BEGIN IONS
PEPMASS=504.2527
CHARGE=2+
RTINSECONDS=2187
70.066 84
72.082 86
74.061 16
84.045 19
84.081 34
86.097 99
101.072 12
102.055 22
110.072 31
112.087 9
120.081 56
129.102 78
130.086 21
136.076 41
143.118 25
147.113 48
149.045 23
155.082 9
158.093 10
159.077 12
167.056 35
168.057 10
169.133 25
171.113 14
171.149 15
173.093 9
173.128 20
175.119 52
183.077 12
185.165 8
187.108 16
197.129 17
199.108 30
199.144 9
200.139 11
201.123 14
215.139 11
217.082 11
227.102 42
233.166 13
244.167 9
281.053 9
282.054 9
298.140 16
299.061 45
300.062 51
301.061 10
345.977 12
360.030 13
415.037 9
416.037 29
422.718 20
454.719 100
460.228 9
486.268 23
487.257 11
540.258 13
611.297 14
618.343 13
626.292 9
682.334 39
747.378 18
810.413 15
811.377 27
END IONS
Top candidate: VPEAAFM(+15.99)AR (confidence 99%)
Modified residues: oxidation on M7
Molecular formula: C44H70N12O13S
Calculated mass: 1006.4906 Da
Matched intensity: 38%
Bonds covered: 6 of 8
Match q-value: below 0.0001
Taxon: Ectocarpus siliculosus
Stretches of unproven order: F6-A8
Interpreted peaks:
70.066 → imm(P)
72.082 → imm(V)
84.045 → imm(E-H2O)
102.055 → imm(E)
112.087 → imm(R-NH3)
120.081 → imm(F)
158.093 → y1-NH3
169.133 → a2
175.119 → y1
197.129 → b2
298.140 → int(PEA)
422.718 → y8-CH4SO++
454.719 → y8++
540.258 → y4
611.297 → y5
682.334 → y6
747.378 → y7-CH4SO
811.377 → y7

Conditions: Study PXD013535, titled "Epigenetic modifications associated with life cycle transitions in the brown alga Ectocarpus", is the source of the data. Species: Ectocarpus siliculosus. Recorded for this sample: strain: Ec32; material: histones from isolated nuclei; extract: acid-extracted histones, SDS-PAGE gel band, protease digest. The protease here was trypsin. The measurements used Q Exactive HF-X as the mass spectrometer and HCD for fragmentation.